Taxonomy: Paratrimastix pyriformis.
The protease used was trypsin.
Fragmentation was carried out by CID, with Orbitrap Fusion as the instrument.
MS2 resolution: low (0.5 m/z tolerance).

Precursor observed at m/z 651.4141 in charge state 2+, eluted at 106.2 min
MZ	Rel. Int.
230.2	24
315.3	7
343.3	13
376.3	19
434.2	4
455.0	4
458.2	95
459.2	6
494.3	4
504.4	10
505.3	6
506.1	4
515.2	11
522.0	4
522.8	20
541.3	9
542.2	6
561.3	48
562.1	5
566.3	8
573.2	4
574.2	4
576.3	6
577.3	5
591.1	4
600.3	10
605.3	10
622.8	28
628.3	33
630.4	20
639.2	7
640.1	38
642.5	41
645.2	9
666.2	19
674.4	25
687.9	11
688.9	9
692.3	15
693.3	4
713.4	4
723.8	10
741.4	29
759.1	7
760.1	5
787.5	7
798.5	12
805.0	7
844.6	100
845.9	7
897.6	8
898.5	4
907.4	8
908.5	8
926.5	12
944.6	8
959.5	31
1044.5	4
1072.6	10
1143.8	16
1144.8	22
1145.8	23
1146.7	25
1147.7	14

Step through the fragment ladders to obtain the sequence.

Charge 2+ and m/z 651.4141 put the neutral mass of the precursor at 1300.814 Da.

In the y series, reading runs from the C-terminus and begins at water plus a proton (19.018):
y1 376.3: +357.3 = K(+229.16)
y2 504.4: +128.1 = Q
y3 561.3: +56.9 = G
y4 674.4: +113.1 = L/I
y5 787.5: +113.1 = L/I
y6 844.6: +57.1 = G
y7 959.5: +114.9 = D
Gap between the last y ion and the whole peptide (MH+): 342.3 = L/I with the terminal +229.16

Starting from a proton (1.007), the b series reads from the N-terminus:
b1 343.3: +342.3 = L/I with the terminal +229.16
b2 458.2: +114.9 = D
b3 515.2: +57.0 = G
b4 628.3: +113.1 = L/I
b5 741.4: +113.1 = L/I
b6 798.5: +57.1 = G
b7 926.5: +128.0 = Q
From the last b ion to the whole peptide (MH+, less water): 357.3 = K(+229.16)

Assigned peptide [TMT6plex]-LDGLLGQK[TMT6plex], theoretical mass 1300.812 Da. Caveat: nothing in these steps tells L from I.

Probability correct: 99%
Fragment matches:
376.3  y(1)
504.4  y(2)
561.3  y(3)
674.4  y(4)
787.5  y(5)
844.6  y(6)
959.5  y(7)
343.3  b(1)
458.2  b(2)
515.2  b(3)
628.3  b(4)
741.4  b(5)
798.5  b(6)
926.5  b(7)
315.3  a(1)
600.3  a(4)
713.4  a(5)
642.5  prec-H2O 2+
459.2  b(2) 13C
562.1  y(3) 13C